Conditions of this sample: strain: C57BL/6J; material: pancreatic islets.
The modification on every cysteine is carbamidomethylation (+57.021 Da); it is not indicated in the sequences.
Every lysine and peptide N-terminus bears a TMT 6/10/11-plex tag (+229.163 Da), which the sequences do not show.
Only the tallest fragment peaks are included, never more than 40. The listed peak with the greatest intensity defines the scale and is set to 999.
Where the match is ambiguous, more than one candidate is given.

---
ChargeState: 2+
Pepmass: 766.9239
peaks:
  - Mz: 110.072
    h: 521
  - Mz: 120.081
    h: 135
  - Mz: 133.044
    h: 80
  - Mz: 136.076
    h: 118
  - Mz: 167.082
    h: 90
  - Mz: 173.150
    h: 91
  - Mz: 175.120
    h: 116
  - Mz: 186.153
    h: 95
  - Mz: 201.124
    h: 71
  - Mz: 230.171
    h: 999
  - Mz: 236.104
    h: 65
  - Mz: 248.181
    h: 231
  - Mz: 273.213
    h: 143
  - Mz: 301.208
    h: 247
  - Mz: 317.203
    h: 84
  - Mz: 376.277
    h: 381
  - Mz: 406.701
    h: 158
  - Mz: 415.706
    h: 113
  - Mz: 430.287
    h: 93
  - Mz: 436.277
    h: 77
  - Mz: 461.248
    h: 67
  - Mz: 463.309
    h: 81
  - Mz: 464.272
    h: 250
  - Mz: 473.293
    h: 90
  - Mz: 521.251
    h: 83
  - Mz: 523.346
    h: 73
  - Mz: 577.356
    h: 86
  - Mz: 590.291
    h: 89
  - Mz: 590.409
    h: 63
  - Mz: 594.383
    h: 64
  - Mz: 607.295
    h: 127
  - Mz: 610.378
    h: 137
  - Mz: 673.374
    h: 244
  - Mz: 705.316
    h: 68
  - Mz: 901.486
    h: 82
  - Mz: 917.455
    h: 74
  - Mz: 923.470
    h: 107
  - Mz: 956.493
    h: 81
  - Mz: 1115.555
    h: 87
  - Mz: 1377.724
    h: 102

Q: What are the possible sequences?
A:
  SRHNGAMSSK | very likely, 85%
  SFLQFSAM[+15.9949]K | long shot, 10%
The fragments do not clearly separate these candidates.

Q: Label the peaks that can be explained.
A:
imm(H) 110.072
whole tag 230.171
b(1) 317.203
y(1) 376.277
y(2) 463.309
b(2) 473.293
b(3) 610.378
y(7) 923.470

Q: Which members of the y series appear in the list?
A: y1, y2 and y7.

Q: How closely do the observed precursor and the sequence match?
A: The calculated value is m/z 766.9220, and the resulting error is +2.4 ppm.

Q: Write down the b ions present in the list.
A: b1, b2 and b3.

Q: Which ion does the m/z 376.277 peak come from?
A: m/z 376.277 = y(1); the last residue (K), charge 1+.